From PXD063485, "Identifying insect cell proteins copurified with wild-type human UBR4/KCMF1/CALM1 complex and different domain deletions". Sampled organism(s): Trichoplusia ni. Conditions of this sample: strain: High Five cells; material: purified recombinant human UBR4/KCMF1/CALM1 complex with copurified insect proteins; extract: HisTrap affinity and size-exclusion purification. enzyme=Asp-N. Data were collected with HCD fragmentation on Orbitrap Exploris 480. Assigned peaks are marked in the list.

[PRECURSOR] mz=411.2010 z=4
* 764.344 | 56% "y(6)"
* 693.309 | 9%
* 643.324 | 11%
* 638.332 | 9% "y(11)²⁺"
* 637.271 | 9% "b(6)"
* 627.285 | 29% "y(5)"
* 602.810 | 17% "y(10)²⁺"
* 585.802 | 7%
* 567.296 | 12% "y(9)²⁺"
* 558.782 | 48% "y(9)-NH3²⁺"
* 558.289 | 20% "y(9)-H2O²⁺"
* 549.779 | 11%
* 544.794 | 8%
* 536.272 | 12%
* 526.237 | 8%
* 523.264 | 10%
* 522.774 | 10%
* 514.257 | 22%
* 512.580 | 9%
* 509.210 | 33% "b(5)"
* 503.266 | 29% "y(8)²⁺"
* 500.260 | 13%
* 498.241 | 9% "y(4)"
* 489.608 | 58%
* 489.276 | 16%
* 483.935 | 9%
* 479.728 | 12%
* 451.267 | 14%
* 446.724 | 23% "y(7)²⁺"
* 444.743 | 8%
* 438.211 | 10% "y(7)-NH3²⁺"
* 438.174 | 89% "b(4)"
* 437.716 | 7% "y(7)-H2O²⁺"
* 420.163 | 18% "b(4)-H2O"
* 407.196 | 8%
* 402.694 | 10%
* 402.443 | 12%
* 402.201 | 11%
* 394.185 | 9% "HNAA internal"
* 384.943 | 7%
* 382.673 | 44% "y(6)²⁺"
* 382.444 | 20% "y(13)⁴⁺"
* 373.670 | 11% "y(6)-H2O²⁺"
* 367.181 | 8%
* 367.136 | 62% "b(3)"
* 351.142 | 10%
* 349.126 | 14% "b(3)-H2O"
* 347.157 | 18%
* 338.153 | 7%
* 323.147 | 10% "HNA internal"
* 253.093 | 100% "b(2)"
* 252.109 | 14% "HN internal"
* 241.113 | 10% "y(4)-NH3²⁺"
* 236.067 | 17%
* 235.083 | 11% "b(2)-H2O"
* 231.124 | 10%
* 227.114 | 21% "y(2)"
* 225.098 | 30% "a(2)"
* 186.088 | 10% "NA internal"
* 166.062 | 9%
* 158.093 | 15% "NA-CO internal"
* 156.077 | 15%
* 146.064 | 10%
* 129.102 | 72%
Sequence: DHNAAQLKHERDHA
Match probability: 99%
Modifications: none; Elemental formula: C67H104N26O23; Calculated monoisotopic mass: 1640.7768 Da; Precursor error: -1.1 ppm; Share of listed intensity explained: 63%; Cleavages seen: 11 of 13; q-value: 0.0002